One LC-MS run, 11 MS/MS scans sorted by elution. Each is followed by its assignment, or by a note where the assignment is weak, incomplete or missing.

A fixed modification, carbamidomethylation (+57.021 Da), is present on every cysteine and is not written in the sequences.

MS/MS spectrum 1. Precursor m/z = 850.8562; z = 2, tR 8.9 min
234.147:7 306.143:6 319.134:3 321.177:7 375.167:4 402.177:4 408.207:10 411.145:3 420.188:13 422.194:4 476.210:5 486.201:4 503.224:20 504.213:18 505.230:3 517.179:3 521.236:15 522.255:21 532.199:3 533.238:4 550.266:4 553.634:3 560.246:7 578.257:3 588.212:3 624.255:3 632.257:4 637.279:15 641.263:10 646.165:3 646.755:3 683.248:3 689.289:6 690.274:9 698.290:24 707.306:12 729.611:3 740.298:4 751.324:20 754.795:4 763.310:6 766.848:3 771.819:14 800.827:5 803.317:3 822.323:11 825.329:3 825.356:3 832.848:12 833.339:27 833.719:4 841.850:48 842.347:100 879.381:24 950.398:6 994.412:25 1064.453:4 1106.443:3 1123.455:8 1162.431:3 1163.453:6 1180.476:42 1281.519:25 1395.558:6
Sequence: TGFNTGEDQNDNSSSK [99%]
Formula: C66H101N21O32
Annotation: 842.347 -> parent-NH3^2, 841.850 -> parent-H2O^2, 1180.476 -> y11, 1281.519 -> y12, 994.412 -> y9, 698.290 -> y13^2, 879.381 -> y8, 522.255 -> y5, 751.324 -> y7, 503.224 -> b5-H2O, 504.213 -> b5-NH3, 521.236 -> b5, 637.279 -> y6, 771.819 -> y14^2, 420.188 -> b4, 707.306 -> b7, 822.323 -> b8, 408.207 -> y4, 641.263 -> y12^2, 690.274 -> b7-NH3, 1123.455 -> y10, 560.246 -> b6-H2O, 321.177 -> y3, 234.147 -> y2, 1163.453 -> y11-NH3, 950.398 -> b9, 689.289 -> b7-H2O, 763.310 -> y14-NH3^2, 306.143 -> b3, 1395.558 -> y13, 550.266 -> a6, 402.177 -> b4-H2O, 632.257 -> y12-H2O^2, 505.230 -> y5-NH3, 1162.431 -> b11-NH3, 578.257 -> b6, 1106.443 -> y10-NH3

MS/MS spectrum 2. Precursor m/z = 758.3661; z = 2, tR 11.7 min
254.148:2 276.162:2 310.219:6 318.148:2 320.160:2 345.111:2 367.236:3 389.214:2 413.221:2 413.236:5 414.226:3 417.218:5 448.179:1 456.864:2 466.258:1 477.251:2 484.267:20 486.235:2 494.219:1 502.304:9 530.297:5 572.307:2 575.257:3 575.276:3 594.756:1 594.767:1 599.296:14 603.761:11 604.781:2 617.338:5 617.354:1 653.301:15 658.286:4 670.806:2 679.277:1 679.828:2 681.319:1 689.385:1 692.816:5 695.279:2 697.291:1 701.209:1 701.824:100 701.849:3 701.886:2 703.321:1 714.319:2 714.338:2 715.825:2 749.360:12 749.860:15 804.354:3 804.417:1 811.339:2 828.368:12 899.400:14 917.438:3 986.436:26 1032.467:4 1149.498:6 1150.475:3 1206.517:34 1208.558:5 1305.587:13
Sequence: IPVGYSANDDAHTR [99%]
Formula: C64H98N20O23
Annotation: 701.824 -> y13^2, 1206.517 -> y11, 986.436 -> y9, 484.267 -> y4, 653.301 -> y12^2, 749.860 -> parent-NH3^2, 599.296 -> y5, 899.400 -> y8, 1305.587 -> y12, 828.368 -> y7, 749.360 -> parent-H2O^2, 603.761 -> y11^2, 502.304 -> a5, 310.219 -> b3, 1149.498 -> y10, 692.816 -> y13-H2O^2, 617.338 -> b6, 417.218 -> internal PVGY, 530.297 -> b5, 1032.467 -> b10, 575.257 -> y10^2, 367.236 -> b4, 917.438 -> b9, 413.221 -> y3, 714.319 -> y6, 320.160 -> internal VGY, 276.162 -> y2, 811.339 -> y7-NH3, 594.756 -> y11-H2O^2, 697.291 -> y6-NH3, 466.258 -> y4-H2O

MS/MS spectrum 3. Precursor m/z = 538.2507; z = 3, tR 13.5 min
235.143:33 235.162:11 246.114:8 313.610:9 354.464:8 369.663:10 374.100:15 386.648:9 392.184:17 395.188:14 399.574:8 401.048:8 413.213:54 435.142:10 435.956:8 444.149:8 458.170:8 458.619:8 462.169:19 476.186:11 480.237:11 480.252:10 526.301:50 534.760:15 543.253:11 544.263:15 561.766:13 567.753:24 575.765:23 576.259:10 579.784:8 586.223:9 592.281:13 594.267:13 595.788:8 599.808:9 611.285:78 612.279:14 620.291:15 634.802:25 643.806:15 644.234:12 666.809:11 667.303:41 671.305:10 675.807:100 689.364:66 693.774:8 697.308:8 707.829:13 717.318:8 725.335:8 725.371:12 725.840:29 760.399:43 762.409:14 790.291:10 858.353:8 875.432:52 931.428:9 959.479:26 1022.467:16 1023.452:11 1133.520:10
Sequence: YVEAQM[+15.9949]DAYLHEK [99%]
Formula: C71H105N17O24S
Annotation: 675.807 -> y11^2, 611.285 -> y10^2, 689.364 -> y5, 413.213 -> y3, 875.432 -> y7, 526.301 -> y4, 760.399 -> y6, 235.143 -> a2, 575.765 -> y9^2, 462.169 -> internal AQM[+15.9949]D, 392.184 -> b3, 1022.467 -> y8, 643.806 -> y11-CH4SO^2, 1023.452 -> b9-CH4SO, 476.186 -> internal EAQM[+15.9949], 666.809 -> y11-H2O^2, 725.335 -> y12^2

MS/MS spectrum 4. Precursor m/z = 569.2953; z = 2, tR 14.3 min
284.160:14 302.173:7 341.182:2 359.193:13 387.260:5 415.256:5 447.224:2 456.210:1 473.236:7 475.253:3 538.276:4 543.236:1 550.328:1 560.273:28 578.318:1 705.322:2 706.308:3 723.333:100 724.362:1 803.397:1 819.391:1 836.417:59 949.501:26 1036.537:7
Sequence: TSLIYSNPDK [99%]
Formula: C50H80N12O18
Annotation: 723.333 -> y6, 836.417 -> y7, 560.273 -> y5, 949.501 -> y8, 284.160 -> b3-H2O, 359.193 -> y3, 473.236 -> y4, 302.173 -> b3, 1036.537 -> y9, 415.256 -> b4, 387.260 -> a4, 475.253 -> y8^2, 706.308 -> y6-NH3, 705.322 -> y6-H2O, 341.182 -> y3-H2O, 578.318 -> b5, 456.210 -> y4-NH3, 819.391 -> y7-NH3, 550.328 -> a5

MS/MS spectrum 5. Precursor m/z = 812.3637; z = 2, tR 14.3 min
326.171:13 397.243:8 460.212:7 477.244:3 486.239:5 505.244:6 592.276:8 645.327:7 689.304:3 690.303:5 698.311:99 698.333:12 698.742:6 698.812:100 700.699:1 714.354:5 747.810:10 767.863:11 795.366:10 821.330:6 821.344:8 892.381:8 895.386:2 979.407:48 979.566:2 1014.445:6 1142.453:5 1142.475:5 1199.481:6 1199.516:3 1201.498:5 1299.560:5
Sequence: DIPVGYSANDDSNTR [99%]
Formula: C66H102N20O28
Annotation: 698.812 -> y13^2 13C, 698.311 -> y13^2, 979.407 -> y9, 326.171 -> b3, 592.276 -> y5, 821.344 -> y7, 892.381 -> y8, 645.327 -> b6, 460.212 -> y4-NH3, 1014.445 -> b10-H2O, 1199.481 -> y11, 1142.475 -> y10, 714.354 -> b7-H2O, 689.304 -> y13-H2O^2, 477.244 -> y4

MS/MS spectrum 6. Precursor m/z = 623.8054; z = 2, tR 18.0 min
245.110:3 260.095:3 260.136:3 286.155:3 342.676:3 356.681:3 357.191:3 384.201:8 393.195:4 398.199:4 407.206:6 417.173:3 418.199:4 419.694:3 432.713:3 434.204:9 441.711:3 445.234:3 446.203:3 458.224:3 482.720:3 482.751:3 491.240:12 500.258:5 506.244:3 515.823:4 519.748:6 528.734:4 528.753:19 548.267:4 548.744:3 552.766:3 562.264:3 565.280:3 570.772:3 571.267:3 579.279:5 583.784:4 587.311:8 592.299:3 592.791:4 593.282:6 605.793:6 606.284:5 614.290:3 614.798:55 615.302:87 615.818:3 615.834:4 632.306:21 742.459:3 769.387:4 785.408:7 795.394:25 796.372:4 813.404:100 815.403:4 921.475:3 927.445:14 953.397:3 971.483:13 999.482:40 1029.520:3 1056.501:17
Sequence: RTWGNPTWGTA [99%]
Formula: C56H79N17O16
Annotation: 813.404 -> b7, 615.302 -> b5, 614.798 -> parent-H2O^2, 999.482 -> b8, 795.394 -> b7-H2O, 632.306 -> y6, 528.753 -> b9^2, 1056.501 -> b9, 971.483 -> a8, 491.240 -> b8-H2O^2, 434.204 -> y4, 785.408 -> a7, 407.206 -> b7^2, 519.748 -> b9-H2O^2, 579.279 -> b10^2, 398.199 -> b7-H2O^2, 796.372 -> b7-NH3, 614.290 -> y6-H2O, 570.772 -> b10-NH3^2, 446.203 -> internal TWGT, 356.681 -> b6^2

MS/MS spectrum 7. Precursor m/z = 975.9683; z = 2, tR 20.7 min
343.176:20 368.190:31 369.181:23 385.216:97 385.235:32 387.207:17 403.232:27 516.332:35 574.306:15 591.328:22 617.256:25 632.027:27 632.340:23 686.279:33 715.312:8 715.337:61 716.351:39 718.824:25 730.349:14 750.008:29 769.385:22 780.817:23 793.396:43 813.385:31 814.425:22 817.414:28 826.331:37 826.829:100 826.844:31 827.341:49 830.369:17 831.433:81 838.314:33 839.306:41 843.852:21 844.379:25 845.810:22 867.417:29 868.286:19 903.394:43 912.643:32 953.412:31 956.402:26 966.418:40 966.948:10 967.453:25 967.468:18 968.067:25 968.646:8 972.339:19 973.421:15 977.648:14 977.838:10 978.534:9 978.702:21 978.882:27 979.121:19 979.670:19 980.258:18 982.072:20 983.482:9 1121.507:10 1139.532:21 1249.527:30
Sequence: RADGISDEEFEWIQQK [90%]
Formula: C85H127N23O30
Annotation: 831.433 -> y6, 715.337 -> b7, 827.341 -> b8-NH3, 1249.527 -> b11, 403.232 -> y3, 956.402 -> b9-NH3, 844.379 -> b8, 967.453 -> parent-NH3^2, 343.176 -> b3, 830.369 -> b14-NH3^2, 973.421 -> b9, 966.948 -> parent-H2O^2

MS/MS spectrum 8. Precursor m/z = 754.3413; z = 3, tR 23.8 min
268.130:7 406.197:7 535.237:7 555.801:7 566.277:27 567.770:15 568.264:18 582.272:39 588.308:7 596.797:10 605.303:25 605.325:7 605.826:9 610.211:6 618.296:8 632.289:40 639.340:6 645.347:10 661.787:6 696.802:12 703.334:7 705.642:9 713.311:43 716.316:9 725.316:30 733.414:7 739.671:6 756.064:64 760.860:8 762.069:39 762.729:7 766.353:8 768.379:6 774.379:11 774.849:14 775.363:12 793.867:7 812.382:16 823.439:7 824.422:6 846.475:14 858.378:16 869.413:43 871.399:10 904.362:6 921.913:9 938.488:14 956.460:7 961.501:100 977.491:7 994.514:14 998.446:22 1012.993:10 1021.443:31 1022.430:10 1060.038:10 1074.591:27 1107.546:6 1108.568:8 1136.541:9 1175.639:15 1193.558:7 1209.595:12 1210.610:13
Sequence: GDGAHSSFVYLEEGVMYPM[+15.9949]R [60%] / GDGAHSSFVYLEEGVM[+15.9949]YPMR [25%]
The fragments leave the site open.
Annotation (first sequence): 869.413 -> y7, 713.311 -> y5, 632.289 -> b12^2, 582.272 -> y4, 1021.443 -> b10, 725.316 -> b14^2, 998.446 -> y8, 812.382 -> y6, 858.378 -> b9, 567.770 -> b11^2, 774.849 -> b15^2, 696.802 -> b13^2, 716.316 -> b14-H2O^2, 921.913 -> b17^2, 406.197 -> internal YLE

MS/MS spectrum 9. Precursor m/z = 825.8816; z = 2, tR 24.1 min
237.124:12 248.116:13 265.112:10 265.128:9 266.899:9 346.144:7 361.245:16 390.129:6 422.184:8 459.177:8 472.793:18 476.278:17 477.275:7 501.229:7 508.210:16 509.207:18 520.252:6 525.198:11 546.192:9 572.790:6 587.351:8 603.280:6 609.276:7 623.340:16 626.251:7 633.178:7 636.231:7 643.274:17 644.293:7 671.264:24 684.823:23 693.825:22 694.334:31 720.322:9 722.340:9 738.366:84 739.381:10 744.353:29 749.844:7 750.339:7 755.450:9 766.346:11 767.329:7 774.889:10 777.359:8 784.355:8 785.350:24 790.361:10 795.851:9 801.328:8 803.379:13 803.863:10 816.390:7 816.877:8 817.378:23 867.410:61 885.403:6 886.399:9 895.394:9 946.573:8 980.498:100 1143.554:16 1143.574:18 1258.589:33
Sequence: YTQDYLEDFDTLK [99%]
Formula: C75H107N15O27
Annotation: 980.498 -> y8, 738.366 -> y6, 867.410 -> y7, 1258.589 -> y10, 744.353 -> y12^2, 671.264 -> b5, 684.823 -> y11-H2O^2, 817.378 -> parent-NH3^2, 693.825 -> y11^2, 643.274 -> a5, 476.278 -> y4, 623.340 -> y5, 1143.554 -> y9, 508.210 -> b4, 361.245 -> y3, 237.124 -> a2, 766.346 -> b6-H2O, 895.394 -> b7-H2O, 784.355 -> b6, 816.877 -> parent-H2O^2, 767.329 -> b6-NH3

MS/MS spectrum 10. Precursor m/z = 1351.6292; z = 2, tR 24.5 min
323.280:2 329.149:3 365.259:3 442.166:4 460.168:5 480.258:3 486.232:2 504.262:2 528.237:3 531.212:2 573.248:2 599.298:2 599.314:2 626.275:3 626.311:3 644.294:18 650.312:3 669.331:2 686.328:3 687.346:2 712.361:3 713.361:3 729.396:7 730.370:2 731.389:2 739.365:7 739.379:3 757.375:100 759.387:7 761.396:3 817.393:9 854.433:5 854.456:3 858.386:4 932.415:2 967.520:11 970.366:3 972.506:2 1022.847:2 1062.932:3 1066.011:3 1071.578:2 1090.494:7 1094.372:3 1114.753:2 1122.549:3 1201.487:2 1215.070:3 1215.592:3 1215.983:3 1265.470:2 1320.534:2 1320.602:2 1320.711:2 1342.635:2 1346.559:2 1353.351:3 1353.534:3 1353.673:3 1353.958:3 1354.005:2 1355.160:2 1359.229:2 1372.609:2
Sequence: ASDGEIAIPITWQDDGTDPTDDEIK [99%]
Formula: C115H176N28O47
Annotation: 757.375 -> b8, 644.294 -> b7, 967.520 -> b10, 817.393 -> y7, 739.365 -> b8-H2O, 1090.494 -> y10, 460.168 -> b5, 854.433 -> b9, 442.166 -> b5-H2O, 626.275 -> b7-H2O, 1215.070 -> y22^2, 1342.635 -> parent-H2O^2, 1320.534 -> y12, 573.248 -> b6, 504.262 -> y4, 932.415 -> y8

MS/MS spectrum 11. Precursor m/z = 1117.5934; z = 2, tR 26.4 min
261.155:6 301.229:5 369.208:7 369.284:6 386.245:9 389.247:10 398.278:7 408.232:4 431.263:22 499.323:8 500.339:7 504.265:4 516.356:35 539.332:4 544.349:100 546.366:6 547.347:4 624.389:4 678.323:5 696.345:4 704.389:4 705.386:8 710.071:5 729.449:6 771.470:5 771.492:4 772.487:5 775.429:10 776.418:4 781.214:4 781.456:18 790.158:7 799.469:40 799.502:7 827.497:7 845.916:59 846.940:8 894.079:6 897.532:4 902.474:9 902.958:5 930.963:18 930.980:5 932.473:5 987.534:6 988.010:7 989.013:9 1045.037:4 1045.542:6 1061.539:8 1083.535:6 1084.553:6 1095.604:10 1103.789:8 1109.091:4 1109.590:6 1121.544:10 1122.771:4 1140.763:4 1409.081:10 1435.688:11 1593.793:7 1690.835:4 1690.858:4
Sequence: LFLGLPSAPGAAGSGYATVDEIK [99%]
Formula: C102H160N24O32
Annotation: 544.349 -> b5, 845.916 -> y18^2, 799.469 -> b8, 516.356 -> a5, 431.263 -> b4, 930.963 -> y20^2, 781.456 -> b8-H2O, 1435.688 -> y15, 389.247 -> y3, 775.429 -> y7, 1121.544 -> y11-H2O, 1095.604 -> b12, 902.474 -> y19^2, 1593.793 -> y17, 261.155 -> b2, 1109.590 -> parent-NH3^2 13C, 771.470 -> a8, 704.389 -> y6, 1109.091 -> parent-NH3^2, 1690.835 -> y18, 504.265 -> y4

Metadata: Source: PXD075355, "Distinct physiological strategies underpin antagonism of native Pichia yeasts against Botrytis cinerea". The study's record names Pichia kudriavzevii and Pichia kluyveri. Tryptic peptides (200 ng) separated on nanoElute C18 column with 20-min gradient; timsTOF Pro 2, DDA-PASEF, m/z 100–1700, label-free; identification with PEAKS. Sample details: material: cells from culture; treatment: mono-culture. Protein digestion was performed with trypsin. Instrument for these spectra: timsTOF Pro.